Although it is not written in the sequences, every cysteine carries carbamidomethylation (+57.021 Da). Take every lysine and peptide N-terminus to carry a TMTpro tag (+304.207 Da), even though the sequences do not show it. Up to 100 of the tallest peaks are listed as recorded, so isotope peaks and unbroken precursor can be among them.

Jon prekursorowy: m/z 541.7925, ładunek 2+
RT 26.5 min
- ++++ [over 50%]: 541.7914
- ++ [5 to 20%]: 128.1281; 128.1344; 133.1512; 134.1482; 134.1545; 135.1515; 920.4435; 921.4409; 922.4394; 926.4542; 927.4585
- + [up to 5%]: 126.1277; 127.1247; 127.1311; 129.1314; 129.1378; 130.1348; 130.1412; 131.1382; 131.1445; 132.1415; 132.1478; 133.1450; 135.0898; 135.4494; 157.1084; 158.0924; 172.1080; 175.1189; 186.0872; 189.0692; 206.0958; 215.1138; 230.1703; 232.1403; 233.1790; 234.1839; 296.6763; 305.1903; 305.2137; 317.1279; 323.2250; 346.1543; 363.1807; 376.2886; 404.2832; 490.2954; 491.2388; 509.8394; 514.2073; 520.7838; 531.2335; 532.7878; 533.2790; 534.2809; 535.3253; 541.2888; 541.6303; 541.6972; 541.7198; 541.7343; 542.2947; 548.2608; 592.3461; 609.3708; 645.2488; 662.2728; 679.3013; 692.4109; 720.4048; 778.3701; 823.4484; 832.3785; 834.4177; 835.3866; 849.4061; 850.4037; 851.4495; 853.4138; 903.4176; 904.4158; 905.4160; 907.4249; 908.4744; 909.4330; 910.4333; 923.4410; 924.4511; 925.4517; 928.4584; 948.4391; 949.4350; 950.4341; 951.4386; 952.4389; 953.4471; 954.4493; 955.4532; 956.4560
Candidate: VMGQMGR
Chance of being right: 99%
Explained intensity: 72%
Bond coverage: 6 of 6
Source protein: Glypican-5 (Gpc5, Q8CAL5)
Protein positions: 211-217
Order taken from the database: none
Fragment ions: 126.1277 reporter ion, 127.1247 reporter ion, 127.1311 reporter ion, 128.1281 reporter ion, 128.1344 reporter ion, 129.1314 reporter ion, 129.1378 reporter ion, 130.1348 reporter ion, 130.1412 reporter ion, 131.1382 reporter ion, 131.1445 reporter ion, 132.1415 reporter ion, 132.1478 reporter ion, 133.1450 reporter ion, 133.1512 reporter ion, 134.1482 reporter ion, 134.1545 reporter ion, 135.1515 reporter ion, 157.1084 y1-H2O, 158.0924 y1-NH3, 175.1189 y1, 215.1138 y2-NH3, 232.1403 y2, 305.2137 cleaved tag, 317.1279 int MGQ, 346.1543 y3-NH3, 363.1807 y3, 376.2886 a1, 404.2832 b1, 491.2388 y4, 531.2335 y5-NH3, 532.7878 p-H2O++, 533.2790 p-NH3++, 535.3253 b2, 541.7914 p++, 542.2947 p++ 13C, 548.2608 y5, 592.3461 b3, 662.2728 y6-NH3, 679.3013 y6, 692.4109 a4, 720.4048 b4, 823.4484 a5, 834.4177 b5-NH3, 851.4495 b5

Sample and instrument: The specimen is from Mus musculus. Sample conditions: extract: streptavidin-enriched biotinylated proteins; fraction: fraction 10. Peptides were generated by digestion with trypsin. Dissociation method: HCD.